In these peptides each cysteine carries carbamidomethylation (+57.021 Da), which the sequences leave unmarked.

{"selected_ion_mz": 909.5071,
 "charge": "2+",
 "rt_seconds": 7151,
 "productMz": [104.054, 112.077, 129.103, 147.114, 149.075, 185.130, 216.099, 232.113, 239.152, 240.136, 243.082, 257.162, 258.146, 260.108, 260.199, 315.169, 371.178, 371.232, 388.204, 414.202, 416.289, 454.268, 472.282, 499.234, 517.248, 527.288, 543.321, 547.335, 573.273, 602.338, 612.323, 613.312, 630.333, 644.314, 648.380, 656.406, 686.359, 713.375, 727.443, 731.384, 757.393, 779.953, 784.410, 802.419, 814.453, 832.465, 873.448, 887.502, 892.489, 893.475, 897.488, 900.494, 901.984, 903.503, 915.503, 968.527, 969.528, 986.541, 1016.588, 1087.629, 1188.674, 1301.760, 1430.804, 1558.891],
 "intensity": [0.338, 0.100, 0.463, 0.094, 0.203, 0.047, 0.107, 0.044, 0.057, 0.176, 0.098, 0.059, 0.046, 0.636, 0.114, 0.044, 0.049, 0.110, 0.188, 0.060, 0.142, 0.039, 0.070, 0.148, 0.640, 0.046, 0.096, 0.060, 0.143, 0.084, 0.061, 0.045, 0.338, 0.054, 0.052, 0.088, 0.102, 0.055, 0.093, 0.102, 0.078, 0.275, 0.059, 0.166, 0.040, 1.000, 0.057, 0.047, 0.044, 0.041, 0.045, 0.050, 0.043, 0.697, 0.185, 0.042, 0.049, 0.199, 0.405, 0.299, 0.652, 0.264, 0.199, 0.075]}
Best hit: MQKEITALAPSIM[Oxidation]KIK
ID confidence: 0.90
Not ruled out: -
Bonds covered: 10 of 15
Source protein: Putative beta-actin-like protein 3 (POTEKP, Q9BYX7)
Protein positions: 313-328
Species: Homo sapiens
Precursor neutral mass: 1817.000 Da
Peak annotations: 104.054 (imm. M), 129.103 (y1-H2O), 147.114 (y1), 185.130 (AL internal), 232.113 (a2), 240.136 (KE-H2O internal), 243.082 (b2-NH3), 257.162 (QK internal), 258.146 (KE internal), 260.108 (b2), 260.199 (y2), 371.178 (b3-NH3), 371.232 (KEI internal), 388.204 (b3), 472.282 (KEIT internal), 499.234 (b4-H2O), 517.248 (b4), 602.338 (a5), 612.323 (b5-H2O), 613.312 (b5-NH3), 630.333 (b5), 713.375 (b6-H2O), 731.384 (b6), 784.410 (b7-H2O), 802.419 (b7), 897.488 (b8-H2O), 915.503 (b8), 968.527 (b9-H2O), 969.528 (b9-H2O M+1), 986.541 (b9)

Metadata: This one is from Homo sapiens. The study characterizes the proteome of organ-confined prostate tumors and adjacent non-malignant prostate tissue from formalin-fixed paraffin-embedded radical prostatectomy specimens. Each sample was spiked with a Super-SILAC reference and fractionated before LC-MS/MS; this part holds a subset of the tumor and non-malignant samples. Conditions of this sample: material: prostate tissue (FFPE radical prostatectomy); extract: whole cell protein extract, SAX fractionated; method: Super-SILAC spike-in reference, Q Exactive. Digestion protease: trypsin. Fragmentation by HCD.